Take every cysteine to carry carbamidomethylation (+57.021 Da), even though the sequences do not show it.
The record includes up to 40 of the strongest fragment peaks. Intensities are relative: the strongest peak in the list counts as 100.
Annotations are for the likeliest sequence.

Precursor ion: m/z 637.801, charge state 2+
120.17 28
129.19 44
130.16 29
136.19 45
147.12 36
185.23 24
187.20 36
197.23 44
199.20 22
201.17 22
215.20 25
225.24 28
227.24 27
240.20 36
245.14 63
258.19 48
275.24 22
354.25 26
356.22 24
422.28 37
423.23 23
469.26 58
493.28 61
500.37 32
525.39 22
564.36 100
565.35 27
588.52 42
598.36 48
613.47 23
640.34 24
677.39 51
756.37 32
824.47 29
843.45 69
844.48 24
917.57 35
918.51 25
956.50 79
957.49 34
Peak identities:
y1-18 129.19
y1 147.12
a2 197.23
b2 225.24
y2 275.24
b3 354.25
y3 422.28
b4 469.26
y4 493.28
y5 564.36
y5+i 565.35
b5 598.36
y6 677.39
Possible identities: {"(-17.03)-QLEDELAAM(+15.99)QK": "99%"}
Formula: C53H87N13O21S | Monoisotopic mass: 1273.5860 Da | Intensity explained: 39% | Bond coverage: 9 of 10 | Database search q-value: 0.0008 | Protein: Tropomyosin alpha-3 chain (TPM3, P06753) | Position in protein: 39-49 | Species: Homo sapiens | Neutral mass: 1273.587 Da | Residues whose order the peaks leave open: Q1-L2

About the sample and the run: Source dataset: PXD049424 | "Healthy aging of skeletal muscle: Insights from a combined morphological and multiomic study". The sample was taken from Homo sapiens. Conditions of this sample: material: skeletal muscle biopsy; clinical group: healthy (no neuromuscular disorder); extract: whole tissue protein lysate, tryptic digest. Protein cleavage by trypsin. For these measurements the instrument was Orbitrap Fusion Lumos and fragmentation was done by HCD. Fragments were measured at unit resolution, so match them within 0.5 m/z.